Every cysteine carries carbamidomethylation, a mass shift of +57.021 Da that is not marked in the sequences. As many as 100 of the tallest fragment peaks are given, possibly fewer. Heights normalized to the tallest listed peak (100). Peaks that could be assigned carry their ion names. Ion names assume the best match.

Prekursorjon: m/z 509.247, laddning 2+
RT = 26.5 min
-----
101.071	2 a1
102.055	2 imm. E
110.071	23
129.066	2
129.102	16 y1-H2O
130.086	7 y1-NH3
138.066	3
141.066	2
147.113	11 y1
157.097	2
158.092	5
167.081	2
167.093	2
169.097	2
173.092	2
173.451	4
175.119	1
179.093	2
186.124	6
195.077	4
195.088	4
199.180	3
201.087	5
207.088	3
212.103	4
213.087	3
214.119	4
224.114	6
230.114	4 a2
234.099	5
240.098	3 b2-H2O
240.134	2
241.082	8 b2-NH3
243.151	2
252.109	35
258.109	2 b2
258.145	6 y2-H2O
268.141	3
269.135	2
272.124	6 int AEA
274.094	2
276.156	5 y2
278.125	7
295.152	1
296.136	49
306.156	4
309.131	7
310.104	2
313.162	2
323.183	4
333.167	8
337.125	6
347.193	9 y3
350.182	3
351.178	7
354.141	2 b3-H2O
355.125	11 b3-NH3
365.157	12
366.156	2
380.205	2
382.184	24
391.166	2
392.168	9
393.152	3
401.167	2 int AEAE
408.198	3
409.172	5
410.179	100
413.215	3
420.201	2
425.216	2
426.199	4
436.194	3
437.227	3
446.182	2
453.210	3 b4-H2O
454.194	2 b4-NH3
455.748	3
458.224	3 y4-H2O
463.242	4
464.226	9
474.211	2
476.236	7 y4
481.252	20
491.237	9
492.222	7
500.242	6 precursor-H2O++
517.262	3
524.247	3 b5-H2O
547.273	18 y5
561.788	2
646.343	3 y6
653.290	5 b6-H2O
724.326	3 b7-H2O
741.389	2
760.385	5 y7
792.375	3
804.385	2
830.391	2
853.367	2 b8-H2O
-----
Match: QENVAEAEK
Certainty: very strong
PTMs: none
Molecular formula: C41H68N12O18
Bonds covered: 7 of 8
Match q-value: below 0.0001
Protein match: Tetratricopeptide repeat protein (HMPREF0397_1026, D5RCU1)
Residues: 871-879
Measured neutral mass: 1016.479 Da
Residues whose order the peaks leave open: Q1-E2

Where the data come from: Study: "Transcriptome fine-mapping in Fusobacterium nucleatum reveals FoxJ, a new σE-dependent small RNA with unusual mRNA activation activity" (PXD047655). The sample was prepared from Fusobacterium nucleatum subsp. nucleatum ATCC 23726. Recorded for this sample: strain: ATCC 23726; material: cells; genome: NZ_CP028109.1. The proteins had been digested by trypsin. Measured on Orbitrap Fusion (HCD).